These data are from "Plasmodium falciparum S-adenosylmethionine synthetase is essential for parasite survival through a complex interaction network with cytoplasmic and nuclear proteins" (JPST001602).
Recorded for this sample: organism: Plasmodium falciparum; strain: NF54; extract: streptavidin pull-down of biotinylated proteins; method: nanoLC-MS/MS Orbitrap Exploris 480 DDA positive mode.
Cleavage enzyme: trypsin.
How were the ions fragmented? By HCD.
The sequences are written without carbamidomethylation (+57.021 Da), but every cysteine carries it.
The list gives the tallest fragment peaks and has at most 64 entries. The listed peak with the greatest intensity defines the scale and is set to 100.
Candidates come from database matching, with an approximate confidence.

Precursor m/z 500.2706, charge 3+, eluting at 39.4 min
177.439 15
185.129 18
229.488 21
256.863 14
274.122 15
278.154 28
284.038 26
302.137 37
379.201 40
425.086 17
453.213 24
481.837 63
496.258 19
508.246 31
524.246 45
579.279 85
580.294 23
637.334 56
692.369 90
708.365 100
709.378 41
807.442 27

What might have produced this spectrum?
SLHDALAVLAETMK, confident

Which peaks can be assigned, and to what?
185.129 is AL internal, 278.154 is y2, 302.137 is AET internal, 379.201 is y3, 453.213 is b4, 508.246 is y4, 524.246 is b5, 579.279 is y5, 637.334 is b6, 692.369 is y6, 708.365 is b7, 807.442 is b8

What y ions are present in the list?
y2, y3, y4, y5 and y6.